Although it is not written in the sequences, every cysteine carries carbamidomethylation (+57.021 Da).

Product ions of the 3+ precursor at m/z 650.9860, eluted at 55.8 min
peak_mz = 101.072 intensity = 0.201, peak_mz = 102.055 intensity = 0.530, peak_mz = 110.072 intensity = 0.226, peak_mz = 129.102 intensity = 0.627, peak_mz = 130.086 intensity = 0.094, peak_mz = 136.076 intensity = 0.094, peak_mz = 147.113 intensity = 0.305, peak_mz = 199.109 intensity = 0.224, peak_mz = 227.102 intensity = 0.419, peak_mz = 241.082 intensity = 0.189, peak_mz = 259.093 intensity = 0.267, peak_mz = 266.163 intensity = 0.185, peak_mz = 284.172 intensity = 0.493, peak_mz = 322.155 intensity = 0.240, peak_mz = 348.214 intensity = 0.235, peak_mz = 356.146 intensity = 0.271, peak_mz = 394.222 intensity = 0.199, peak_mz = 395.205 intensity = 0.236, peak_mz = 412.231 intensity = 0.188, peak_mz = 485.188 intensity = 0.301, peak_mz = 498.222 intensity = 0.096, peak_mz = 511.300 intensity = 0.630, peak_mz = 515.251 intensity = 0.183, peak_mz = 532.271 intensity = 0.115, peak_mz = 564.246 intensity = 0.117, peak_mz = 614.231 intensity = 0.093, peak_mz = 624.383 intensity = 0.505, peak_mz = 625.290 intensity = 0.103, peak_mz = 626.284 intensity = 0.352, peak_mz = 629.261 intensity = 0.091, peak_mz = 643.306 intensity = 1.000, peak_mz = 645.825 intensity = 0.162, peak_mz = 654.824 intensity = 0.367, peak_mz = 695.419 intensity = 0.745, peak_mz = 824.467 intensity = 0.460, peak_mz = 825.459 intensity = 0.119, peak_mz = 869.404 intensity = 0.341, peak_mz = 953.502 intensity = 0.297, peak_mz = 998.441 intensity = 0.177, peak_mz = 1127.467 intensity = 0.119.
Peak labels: Q immonium at 101.07, E immonium at 102.06, H immonium at 110.07, y(1)-H2O at 129.10, y(1)-NH3 at 130.09, y(1) at 147.11, int PE-CO at 199.11, int PE at 227.10, int EE-H2O at 241.08, int EE at 259.09, y(2)-H2O at 266.16, y(2) at 284.17, b(5)++ at 322.16, y(6)++ at 348.21, int PEE at 356.15, y(3)-H2O at 394.22, y(3)-NH3 at 395.21, y(3) at 412.23, int PEEE at 485.19, b(4)-NH3 at 498.22, y(4) at 511.30, b(4) at 515.25, b(9)++ at 564.25, int PEEEE at 614.23, y(5) at 624.38, b(5)-H2O at 625.29, b(5)-NH3 at 626.28, b(5) at 643.31, y(11)-H2O++ at 645.83, y(11)++ at 654.82, y(6) at 695.42, y(7) at 824.47, b(7) at 869.40, y(8) at 953.50, b(8) at 998.44
First choice: KEEQQPEEEEALVQHK
How sure: confident
Modified residues: none; Mass error: +1.6 ppm; Explained intensity: 95%; Backbone bonds with an ion: 11 of 15; Protein: WD repeat-containing protein 91 (WDR91, A4D1P6); Protein positions: 211-226; Protein's organism: Homo sapiens; Neutral mass: 1949.936 Da

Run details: organism=Homo sapiens. The sample: method: Q Exactive, LC-MS/MS. The proteins underwent trypsin digestion. Dissociation method: HCD.